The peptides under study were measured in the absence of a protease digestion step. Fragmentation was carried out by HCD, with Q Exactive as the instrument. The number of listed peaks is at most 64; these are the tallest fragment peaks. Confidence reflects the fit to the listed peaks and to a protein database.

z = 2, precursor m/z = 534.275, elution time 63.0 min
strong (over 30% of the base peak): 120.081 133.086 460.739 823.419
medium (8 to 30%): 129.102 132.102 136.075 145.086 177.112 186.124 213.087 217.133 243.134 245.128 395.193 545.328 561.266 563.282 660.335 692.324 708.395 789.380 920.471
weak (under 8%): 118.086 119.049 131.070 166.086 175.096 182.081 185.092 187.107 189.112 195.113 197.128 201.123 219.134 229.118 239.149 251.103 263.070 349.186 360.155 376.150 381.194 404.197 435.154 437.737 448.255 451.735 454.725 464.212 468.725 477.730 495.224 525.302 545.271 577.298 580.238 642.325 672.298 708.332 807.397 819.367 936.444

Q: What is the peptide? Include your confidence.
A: FPDYGKVEL
Certainty: almost certain, 99%

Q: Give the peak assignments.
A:
120.081  imm F
132.102  y1
136.075  imm Y
185.092  int(PD-CO)
186.124  int(GK)
201.123  int(VE-CO)
213.087  int(PD)
217.133  a2
229.118  int(VE)
243.134  y2-H2O
245.128  b2
349.186  int(YGK)
360.155  b3
376.150  int(PDY)
448.255  int(YGKV)
451.735  y8-H2O++
460.739  y8++
464.212  int(DYGK)
468.725  b8++
545.328  y5
561.266  int(PDYGK)
580.238  b5
660.335  int(PDYGKV)
708.332  b6
708.395  y6
807.397  b7
823.419  y7
920.471  y8
936.444  b8

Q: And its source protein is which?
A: Tensin-3 (TNS3, Q68CZ2), residues 288 to 296.

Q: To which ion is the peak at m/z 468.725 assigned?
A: The annotation at m/z 468.725 is b8++, which stands for the first 8 residues (FPDYGKVE), charge 2+.

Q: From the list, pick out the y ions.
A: y1, y5, y6, y7 and y8.